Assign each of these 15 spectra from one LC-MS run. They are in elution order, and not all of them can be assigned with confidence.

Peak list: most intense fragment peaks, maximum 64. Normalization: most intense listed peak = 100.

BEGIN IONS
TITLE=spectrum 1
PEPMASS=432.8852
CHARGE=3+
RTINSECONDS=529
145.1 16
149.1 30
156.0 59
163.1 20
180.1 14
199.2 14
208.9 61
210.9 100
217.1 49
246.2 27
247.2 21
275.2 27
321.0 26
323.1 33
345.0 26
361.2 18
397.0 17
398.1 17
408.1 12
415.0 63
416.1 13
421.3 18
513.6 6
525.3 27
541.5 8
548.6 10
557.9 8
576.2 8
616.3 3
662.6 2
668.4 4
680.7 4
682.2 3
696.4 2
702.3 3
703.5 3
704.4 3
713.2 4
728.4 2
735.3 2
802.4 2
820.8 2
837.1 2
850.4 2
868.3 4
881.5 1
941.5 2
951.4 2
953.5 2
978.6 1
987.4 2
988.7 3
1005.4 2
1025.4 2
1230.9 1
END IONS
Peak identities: none made
Best hit: unidentified
Precursor neutral mass: 1295.634 Da

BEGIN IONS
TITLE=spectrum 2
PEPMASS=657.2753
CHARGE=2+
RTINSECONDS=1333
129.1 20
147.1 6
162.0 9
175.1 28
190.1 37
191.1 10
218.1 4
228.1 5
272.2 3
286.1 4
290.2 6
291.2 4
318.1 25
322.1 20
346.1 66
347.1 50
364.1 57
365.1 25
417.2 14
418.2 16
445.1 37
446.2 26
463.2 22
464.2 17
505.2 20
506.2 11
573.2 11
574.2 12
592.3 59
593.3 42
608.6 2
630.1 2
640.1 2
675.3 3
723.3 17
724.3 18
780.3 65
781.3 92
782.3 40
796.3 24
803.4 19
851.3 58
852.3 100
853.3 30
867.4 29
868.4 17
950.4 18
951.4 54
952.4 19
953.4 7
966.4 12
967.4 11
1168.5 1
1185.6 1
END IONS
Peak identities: none made
Best hit: no peptide assigned
Precursor neutral mass: 1312.536 Da

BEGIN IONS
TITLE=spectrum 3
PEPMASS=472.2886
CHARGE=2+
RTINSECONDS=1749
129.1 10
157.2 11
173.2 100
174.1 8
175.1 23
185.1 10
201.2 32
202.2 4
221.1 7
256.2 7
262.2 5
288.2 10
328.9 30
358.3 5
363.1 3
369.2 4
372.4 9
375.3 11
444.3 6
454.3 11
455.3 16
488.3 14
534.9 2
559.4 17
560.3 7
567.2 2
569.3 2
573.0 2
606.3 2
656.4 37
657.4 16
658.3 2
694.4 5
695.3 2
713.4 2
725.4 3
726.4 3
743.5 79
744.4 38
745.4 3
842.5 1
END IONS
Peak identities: 175.1: y1; 288.2: y2; 444.3: y3; 743.5: y6; 372.4: y6++; 201.2: b2; 656.4: b6; 328.9: b6++; 157.2: y1-H2O; 725.4: y6-H2O; 726.4: y6-NH3; 369.2: b4-H2O; 173.2: a2; 657.4: b6 isotope; 744.4: y6 isotope
Best hit: LSADIRLR
Posterior probability: 30%
Other contenders: none
Precursor neutral mass: 942.563 Da

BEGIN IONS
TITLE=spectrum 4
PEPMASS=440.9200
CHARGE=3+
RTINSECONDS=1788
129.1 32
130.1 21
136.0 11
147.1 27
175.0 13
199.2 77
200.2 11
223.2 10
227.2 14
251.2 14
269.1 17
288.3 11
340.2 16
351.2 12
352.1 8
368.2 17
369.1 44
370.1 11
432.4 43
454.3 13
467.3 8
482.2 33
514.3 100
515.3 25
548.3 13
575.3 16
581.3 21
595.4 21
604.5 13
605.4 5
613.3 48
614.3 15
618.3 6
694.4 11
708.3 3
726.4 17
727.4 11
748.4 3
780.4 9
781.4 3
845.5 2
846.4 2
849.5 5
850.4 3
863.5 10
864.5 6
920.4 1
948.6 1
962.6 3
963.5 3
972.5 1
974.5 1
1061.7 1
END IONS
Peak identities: 147.1: y1; 514.3: y5; 613.3: y6; 726.4: y7; 863.5: y8; 432.4: y8++; 548.3: y10++; 604.5: y11++; 227.2: b2; 595.4: b5; 708.3: b6; 129.1: y1-H2O; 845.5: y8-H2O; 199.2: a2; 515.3: y5 isotope; 614.3: y6 isotope; 727.4: y7 isotope; 864.5: y8 isotope
Best hit: LICQHIVPGNVK
Posterior probability: 90%
Other contenders: none
From protein: Midasin (MDN1, Q9NU22)
Precursor neutral mass: 1319.738 Da

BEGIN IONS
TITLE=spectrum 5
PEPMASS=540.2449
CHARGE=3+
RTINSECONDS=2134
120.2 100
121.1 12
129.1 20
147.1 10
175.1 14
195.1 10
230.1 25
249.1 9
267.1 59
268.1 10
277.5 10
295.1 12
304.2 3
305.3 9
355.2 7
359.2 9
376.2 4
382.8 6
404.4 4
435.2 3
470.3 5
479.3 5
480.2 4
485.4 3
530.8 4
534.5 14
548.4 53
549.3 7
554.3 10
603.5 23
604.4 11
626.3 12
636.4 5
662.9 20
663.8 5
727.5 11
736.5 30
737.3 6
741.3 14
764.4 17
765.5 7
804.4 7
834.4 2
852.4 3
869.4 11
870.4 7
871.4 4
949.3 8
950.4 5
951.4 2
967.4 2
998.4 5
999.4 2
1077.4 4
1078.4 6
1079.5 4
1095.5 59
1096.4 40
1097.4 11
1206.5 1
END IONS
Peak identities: 147.1: y1; 376.2: y3; 479.3: y4; 626.3: y5; 741.3: y6; 869.4: y7; 435.2: y7++; 998.4: y8; 1095.5: y9; 548.4: y9++; 662.9: y11++; 736.5: y12++; 295.1: b2; 129.1: y1-H2O; 359.2: y3-NH3; 852.4: y7-NH3; 1077.4: y9-H2O; 1078.4: y9-NH3; 1206.5: y10-NH3; 267.1: a2; 534.5: p-H2O+++; 120.2: immonium F; 870.4: y7 isotope; 999.4: y8 isotope; 1079.5: y9-NH3 isotope; 1096.4: y9 isotope
Best hit: FFTQPEKDFCNDK
Posterior probability: 90%
Other contenders: none
From protein: Sister chromatid cohesion protein PDS5 homolog A (PDS5A, Q29RF7)
Precursor neutral mass: 1617.713 Da

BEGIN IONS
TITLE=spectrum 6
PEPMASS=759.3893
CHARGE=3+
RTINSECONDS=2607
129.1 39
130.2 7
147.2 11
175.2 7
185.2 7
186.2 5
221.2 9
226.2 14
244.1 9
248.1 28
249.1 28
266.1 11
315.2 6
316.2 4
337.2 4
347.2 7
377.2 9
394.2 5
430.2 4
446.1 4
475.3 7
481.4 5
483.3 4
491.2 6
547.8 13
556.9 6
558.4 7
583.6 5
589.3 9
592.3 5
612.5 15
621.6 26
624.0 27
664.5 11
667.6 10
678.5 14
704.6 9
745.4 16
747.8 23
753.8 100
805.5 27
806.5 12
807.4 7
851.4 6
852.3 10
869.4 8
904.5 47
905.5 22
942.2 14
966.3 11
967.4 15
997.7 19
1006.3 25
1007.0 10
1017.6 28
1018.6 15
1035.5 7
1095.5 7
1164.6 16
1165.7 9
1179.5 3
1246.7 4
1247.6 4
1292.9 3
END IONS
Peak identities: 147.2: y1; 248.1: y2; 347.2: y3; 475.3: y4; 589.3: y5; 805.5: y7; 904.5: y8; 1017.6: y9; 1164.6: y10; 1292.9: y11; 704.6: y12++; 942.2: y16++; 266.1: b2; 394.2: b3; 869.4: b7; 129.1: y1-H2O; 377.2: b3-NH3; 491.2: b4-NH3; 592.3: b5-NH3; 851.4: b7-H2O; 852.3: b7-NH3; 966.3: b8-H2O; 967.4: b8-NH3; 1095.5: b9-NH3; 547.8: b9-H2O++; 1006.3: y17++ or b17-H2O++; 753.8: p-H2O+++; 806.5: y7 isotope; 905.5: y8 isotope; 1018.6: y9 isotope; 1165.7: y10 isotope
Best hit: QHQNTMEDKFIVCLNKVTK
Posterior probability: 90%
Other contenders: none
From protein: DNA-dependent protein kinase catalytic subunit (PRKDC, P78527)
Precursor neutral mass: 2275.146 Da

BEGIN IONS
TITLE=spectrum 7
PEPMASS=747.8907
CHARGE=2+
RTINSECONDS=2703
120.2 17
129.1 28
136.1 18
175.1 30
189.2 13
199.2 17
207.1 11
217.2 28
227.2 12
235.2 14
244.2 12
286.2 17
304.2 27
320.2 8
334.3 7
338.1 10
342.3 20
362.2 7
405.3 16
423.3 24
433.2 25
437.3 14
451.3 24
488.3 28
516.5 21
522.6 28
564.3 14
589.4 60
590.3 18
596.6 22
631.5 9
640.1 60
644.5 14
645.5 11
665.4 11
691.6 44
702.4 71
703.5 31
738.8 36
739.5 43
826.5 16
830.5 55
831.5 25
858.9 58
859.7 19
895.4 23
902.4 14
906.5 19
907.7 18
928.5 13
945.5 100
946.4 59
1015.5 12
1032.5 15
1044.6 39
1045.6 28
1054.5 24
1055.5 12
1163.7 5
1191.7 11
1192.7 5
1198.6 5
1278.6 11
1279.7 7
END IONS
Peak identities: 175.1: y1; 488.3: y4; 589.4: y5; 702.4: y6; 830.5: y7; 945.5: y8; 1044.6: y9; 1191.7: y10; 596.6: y10++; 1278.6: y11; 640.1: y11++; 691.6: y12++; 217.2: b2; 304.2: b3; 451.3: b4; 665.4: b6; 906.5: b8; 928.5: y8-NH3; 199.2: b2-H2O; 286.2: b3-H2O; 433.2: b4-H2O; 189.2: a2; 423.3: a4; 738.8: p-H2O++; 120.2: immonium F; 590.3: y5 isotope; 703.5: y6 isotope; 831.5: y7 isotope; 946.4: y8 isotope; 1045.6: y9 isotope; 1192.7: y10 isotope; 1279.7: y11 isotope
Best hit: LCSFVDKLTAQNR
Posterior probability: 90%
Other contenders: none
From protein: Serine/threonine-protein kinase MRCK beta (CDC42BPB, Q9Y5S2)
Precursor neutral mass: 1493.767 Da

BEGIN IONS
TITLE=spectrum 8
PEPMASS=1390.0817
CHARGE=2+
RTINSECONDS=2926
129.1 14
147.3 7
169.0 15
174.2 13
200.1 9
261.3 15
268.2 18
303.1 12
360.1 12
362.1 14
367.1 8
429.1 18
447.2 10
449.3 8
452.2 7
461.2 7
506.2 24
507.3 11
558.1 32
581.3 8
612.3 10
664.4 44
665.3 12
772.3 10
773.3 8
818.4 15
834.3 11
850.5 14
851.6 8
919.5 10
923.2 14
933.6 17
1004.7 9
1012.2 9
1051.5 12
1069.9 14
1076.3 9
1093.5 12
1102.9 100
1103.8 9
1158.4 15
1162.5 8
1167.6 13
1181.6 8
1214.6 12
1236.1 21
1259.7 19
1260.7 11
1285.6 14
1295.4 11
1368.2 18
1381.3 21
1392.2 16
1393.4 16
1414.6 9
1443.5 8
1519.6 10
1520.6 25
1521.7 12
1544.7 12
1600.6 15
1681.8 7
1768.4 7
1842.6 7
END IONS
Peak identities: 147.3: y1; 261.3: y2; 362.1: y3; 449.3: y4; 506.2: y5; 664.4: y7; 850.5: y8; 1214.6: y12; 1285.6: y13; 1414.6: y14; 1600.6: y16; 933.6: y18++; 1004.7: y20++; 1102.9: y22++; 174.2: b1; 303.1: b2; 360.1: b3; 447.2: b4; 772.3: b7; 1051.5: b10; 1842.6: b18; 129.1: y1-H2O; 919.5: y9-H2O; 429.1: b4-H2O; 558.1: b5-H2O; 1162.5: b11-NH3; 1381.3: p-H2O++; 665.3: y7 isotope; 851.6: y8 isotope
Best hit: [+42.0106]-MEGSEPVAAHQGEEASCSSWGTGSTNK
Posterior probability: 90%
Other contenders: none
From protein: Ubiquitin-like modifier-activating enzyme 6 (UBA6, A0AVT1)
Precursor neutral mass: 2778.149 Da

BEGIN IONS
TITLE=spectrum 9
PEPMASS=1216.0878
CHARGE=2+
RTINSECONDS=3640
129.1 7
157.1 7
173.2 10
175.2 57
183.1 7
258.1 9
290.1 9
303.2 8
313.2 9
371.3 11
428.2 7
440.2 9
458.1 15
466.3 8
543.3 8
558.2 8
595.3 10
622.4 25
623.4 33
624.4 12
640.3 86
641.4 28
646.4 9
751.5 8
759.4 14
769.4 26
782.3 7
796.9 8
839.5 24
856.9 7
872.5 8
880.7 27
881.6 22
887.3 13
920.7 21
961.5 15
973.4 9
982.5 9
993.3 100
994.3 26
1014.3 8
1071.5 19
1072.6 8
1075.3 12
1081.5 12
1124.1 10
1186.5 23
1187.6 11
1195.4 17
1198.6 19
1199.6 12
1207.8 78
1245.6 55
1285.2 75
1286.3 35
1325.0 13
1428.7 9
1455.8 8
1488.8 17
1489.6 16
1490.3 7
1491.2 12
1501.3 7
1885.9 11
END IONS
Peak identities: 175.2: y1; 290.1: y2; 543.3: y4; 640.3: y5; 769.4: y6; 1245.6: y10; 872.5: y16++; 1124.1: y21++; 313.2: b3; 759.4: b8; 887.3: b10; 1071.5: b12; 1186.5: b13; 428.2: y3-H2O; 622.4: y5-H2O; 623.4: y5-NH3; 751.5: y6-H2O; 982.5: y8-NH3; 1455.8: y12-H2O; 440.2: b5-NH3; 624.4: y5-NH3 isotope; 641.4: y5 isotope; 1072.6: b12 isotope; 1187.6: b13 isotope
Best hit: ALQSGQCAGAALDVFTEEPPRDR
Posterior probability: 90%
Other contenders: none
From protein: D-3-phosphoglycerate dehydrogenase (PHGDH, O43175)
Precursor neutral mass: 2430.161 Da

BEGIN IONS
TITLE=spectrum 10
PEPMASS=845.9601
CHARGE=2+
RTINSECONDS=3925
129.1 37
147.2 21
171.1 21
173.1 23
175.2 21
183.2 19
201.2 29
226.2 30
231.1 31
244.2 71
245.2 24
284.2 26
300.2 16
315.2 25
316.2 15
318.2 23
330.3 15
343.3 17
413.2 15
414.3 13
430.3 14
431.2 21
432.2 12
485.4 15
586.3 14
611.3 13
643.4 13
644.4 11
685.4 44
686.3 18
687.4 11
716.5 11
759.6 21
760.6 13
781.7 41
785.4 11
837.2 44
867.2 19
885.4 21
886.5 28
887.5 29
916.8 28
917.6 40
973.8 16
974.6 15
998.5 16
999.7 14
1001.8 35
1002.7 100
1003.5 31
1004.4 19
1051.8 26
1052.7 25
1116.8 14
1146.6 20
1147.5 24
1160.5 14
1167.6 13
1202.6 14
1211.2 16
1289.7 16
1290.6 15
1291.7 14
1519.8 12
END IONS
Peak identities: none made
Best hit: unidentified
Precursor neutral mass: 1689.906 Da

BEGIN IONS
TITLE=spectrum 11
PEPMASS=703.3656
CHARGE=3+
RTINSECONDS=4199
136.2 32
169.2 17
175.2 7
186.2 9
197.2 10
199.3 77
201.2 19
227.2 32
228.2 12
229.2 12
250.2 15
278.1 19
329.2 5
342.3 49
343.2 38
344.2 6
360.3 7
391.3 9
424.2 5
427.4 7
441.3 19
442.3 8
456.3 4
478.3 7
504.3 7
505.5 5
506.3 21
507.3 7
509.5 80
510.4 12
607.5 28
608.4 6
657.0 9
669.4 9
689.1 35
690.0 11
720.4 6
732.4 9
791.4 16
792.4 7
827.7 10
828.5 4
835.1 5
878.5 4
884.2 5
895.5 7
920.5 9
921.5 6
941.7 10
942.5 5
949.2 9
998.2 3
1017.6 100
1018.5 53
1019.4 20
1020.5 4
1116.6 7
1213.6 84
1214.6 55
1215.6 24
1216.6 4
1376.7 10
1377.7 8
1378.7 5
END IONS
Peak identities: 175.2: y1; 504.3: y4; 720.4: y6; 791.4: y7; 920.5: y8; 1017.6: y9; 509.5: y9++; 1116.6: y10; 1213.6: y11; 607.5: y11++; 1376.7: y12; 689.1: y12++; 827.7: y14++; 884.2: y15++; 941.7: y16++; 998.2: y17++; 227.2: b2; 342.3: b3; 732.4: b6; 895.5: b7; 878.5: b7-NH3; 199.3: a2; 427.4: a4; 136.2: immonium Y; 792.4: y7 isotope; 921.5: y8 isotope; 1018.5: y9 isotope; 1214.6: y11 isotope; 1377.7: y12 isotope
Best hit: IIDINYYPVPEACLSNKR
Posterior probability: 90%
Other contenders: none
From protein: Ribonucleoside-diphosphate reductase large subunit (RRM1, P23921)
Precursor neutral mass: 2107.075 Da

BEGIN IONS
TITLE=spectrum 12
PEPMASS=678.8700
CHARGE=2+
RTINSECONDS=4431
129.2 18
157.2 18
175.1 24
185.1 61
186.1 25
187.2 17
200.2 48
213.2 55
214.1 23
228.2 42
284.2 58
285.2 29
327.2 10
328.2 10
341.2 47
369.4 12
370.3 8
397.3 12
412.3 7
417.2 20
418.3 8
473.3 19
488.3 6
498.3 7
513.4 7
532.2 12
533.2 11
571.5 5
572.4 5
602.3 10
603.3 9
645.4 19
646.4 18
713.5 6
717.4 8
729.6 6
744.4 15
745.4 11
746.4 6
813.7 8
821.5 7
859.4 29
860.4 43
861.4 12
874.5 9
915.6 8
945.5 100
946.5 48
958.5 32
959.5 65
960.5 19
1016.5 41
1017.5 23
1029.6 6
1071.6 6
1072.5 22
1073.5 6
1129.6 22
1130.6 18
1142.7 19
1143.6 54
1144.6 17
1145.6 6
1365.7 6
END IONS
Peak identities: 175.1: y1; 602.3: y5; 717.4: y6; 945.5: y8; 473.3: y8++; 1016.5: y9; 1129.6: y10; 228.2: b2; 341.2: b3; 412.3: b4; 200.2: a2; 946.5: y8 isotope; 1017.5: y9 isotope; 1130.6: y10 isotope
Best hit: NLLAPMDTVLNR
Posterior probability: 85%
Other contenders: none
Calculated monoisotopic mass: 1355.7231 Da
From protein: Unhealthy ribosome biogenesis protein 2 homolog (URB2, Q14146)
Precursor neutral mass: 1355.725 Da
Stretches of unproven order: N1-L2, P5-M6, T8-N11

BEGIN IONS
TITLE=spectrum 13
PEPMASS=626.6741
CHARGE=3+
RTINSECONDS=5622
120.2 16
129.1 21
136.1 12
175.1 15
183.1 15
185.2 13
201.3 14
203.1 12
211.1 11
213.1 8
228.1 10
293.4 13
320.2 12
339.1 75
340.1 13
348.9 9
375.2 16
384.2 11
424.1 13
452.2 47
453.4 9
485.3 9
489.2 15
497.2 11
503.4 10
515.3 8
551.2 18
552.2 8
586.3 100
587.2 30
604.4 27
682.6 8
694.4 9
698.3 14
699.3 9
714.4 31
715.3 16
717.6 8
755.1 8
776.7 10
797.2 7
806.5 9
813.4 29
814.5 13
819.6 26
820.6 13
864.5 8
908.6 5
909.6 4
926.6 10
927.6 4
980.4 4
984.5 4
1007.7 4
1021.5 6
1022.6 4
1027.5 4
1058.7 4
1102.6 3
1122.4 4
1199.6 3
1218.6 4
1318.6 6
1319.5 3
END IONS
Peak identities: none made
Best hit: no reliable match
Precursor neutral mass: 1877.000 Da

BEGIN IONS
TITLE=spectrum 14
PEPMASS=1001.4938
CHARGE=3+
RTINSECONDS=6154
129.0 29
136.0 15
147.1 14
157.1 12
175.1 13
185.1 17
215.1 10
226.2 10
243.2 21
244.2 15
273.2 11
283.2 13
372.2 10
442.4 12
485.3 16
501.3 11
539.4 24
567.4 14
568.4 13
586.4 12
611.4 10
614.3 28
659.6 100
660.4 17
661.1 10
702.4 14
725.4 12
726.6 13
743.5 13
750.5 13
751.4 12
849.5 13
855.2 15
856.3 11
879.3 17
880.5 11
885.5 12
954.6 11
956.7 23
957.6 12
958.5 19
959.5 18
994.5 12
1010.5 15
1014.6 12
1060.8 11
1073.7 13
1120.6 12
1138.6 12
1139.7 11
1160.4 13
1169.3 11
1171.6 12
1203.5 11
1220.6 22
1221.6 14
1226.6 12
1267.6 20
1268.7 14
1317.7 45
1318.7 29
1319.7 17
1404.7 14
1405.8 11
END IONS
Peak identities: 147.1: y1; 1010.5: y8; 1220.6: y10; 1317.7: y11; 659.6: y11++; 1404.7: y12; 1138.6: y19++; 243.2: b2; 485.3: b4; 614.3: b5; 743.5: b12++; 129.0: y1-H2O; 215.1: a2; 750.5: y6 or y13-H2O++; 136.0: immonium Y; 1221.6: y10 isotope; 1318.7: y11 isotope; 1405.8: y12 isotope
Best hit: IEIEELQNEEEELSPPLMEYNINVK
Posterior probability: 99%
Other contenders: none
Calculated monoisotopic mass: 3001.4478 Da
From protein: E3 ubiquitin-protein ligase DZIP3 (DZIP3, Q86Y13)
Precursor neutral mass: 3001.460 Da
Stretches of unproven order: I1-E2, I3-E4, Q7-E12, P16-L17, M18-V24

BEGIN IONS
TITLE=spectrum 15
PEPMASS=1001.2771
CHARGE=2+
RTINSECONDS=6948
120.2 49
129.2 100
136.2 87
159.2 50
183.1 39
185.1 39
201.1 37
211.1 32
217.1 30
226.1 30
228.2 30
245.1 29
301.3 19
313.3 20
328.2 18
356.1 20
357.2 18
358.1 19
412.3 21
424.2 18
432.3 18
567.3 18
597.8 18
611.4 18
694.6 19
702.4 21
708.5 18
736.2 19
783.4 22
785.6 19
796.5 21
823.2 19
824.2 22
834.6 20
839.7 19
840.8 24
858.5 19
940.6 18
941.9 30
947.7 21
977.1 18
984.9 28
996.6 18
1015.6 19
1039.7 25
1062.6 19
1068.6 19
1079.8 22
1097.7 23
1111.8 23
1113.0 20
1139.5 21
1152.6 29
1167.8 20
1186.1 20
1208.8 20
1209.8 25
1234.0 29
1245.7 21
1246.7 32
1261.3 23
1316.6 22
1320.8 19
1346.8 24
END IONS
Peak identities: none made
Best hit: not identified
Precursor neutral mass: 2000.540 Da

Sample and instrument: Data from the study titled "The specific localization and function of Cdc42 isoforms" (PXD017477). This one is from Homo sapiens. GFP-Trap pull-down from transfected HEK cell lysates, on-bead trypsin/LysC digestion, C18 StageTip desalting; nanoLC C18 50 cm, 100 min gradient, Orbitrap Fusion with HCD and ion-trap MS/MS; Sequest HT/Proteome Discoverer search results (.msf). Conditions of this sample: strain: HEK; material: cell lysate; extract: GFP-Trap immunoprecipitation, on-bead trypsin/LysC digest; time: 2 days after transfection. Proteins were digested with trypsin. Fragment spectra were generated by HCD and measured on Orbitrap Fusion. Fragment m/z values are accurate only to about 0.5.